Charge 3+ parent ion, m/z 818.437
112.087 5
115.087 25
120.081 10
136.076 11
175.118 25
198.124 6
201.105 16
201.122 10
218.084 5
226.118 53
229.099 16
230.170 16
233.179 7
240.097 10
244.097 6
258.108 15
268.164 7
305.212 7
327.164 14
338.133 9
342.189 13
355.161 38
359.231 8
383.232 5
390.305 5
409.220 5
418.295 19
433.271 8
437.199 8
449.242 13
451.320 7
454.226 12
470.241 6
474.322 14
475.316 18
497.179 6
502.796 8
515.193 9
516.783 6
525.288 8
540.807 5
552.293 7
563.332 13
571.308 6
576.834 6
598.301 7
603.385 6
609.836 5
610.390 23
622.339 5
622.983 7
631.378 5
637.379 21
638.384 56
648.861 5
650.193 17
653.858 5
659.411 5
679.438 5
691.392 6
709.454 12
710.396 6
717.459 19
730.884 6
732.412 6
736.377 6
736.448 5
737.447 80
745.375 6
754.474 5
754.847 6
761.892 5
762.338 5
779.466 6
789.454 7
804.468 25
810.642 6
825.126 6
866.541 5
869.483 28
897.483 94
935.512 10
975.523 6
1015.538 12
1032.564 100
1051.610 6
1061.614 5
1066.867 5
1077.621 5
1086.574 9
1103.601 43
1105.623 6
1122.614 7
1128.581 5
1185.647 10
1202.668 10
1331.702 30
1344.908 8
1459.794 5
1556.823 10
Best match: (tmtpro)-LGYVC(cam)PQEVAPMLQQFIR - 0.99
Elemental formula: C105[13C]7H178N26[15N]2O29S2
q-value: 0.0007
Order not shown by the fragments: Q15-I17
Marked peaks:
- 112.09: R-NH3 immonium
- 120.08: F immonium
- 136.08: Y immonium
- 175.12: y1
- 198.12: PQ-CO internal
- 201.11: PM-CO internal
- 226.12: PQ internal
- 229.10: PM internal
- 240.10: QE-H2O internal
- 258.11: QE internal
- 268.16: VAP internal
- 305.21: whole tag
- 355.16: PQE internal
- 390.31: a1
- 418.30: b1
- 454.23: PQEV internal
- 470.24: PMLQ internal
- 475.32: b2
- 515.19: C(cam)PQE internal
- 516.78: y8^2
- 563.33: y4
- 598.30: PMLQQ internal
- 610.39: a3
- 638.38: b3
- 691.39: y5
- 709.45: a4
- 737.45: b4
- 804.47: y6
- 869.48: a5
- 897.48: b5
- 935.51: y7
- 1015.54: y8-NH3
- 1032.56: y8
- 1086.57: y9-NH3
- 1103.60: y9
- 1122.61: b7
- 1185.65: y10-NH3
- 1202.67: y10
- 1331.70: y11
- 1459.79: y12
- 1556.82: y13

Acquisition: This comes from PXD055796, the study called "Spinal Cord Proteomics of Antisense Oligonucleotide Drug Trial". This one is from Homo sapiens. Sample conditions: run type: fraction series; material: spinal cord tissue; extract: high-pH reversed-phase peptide fraction; fraction: 28. Proteolysis: trypsin. Fragment spectra were generated by HCD and measured on Orbitrap Astral.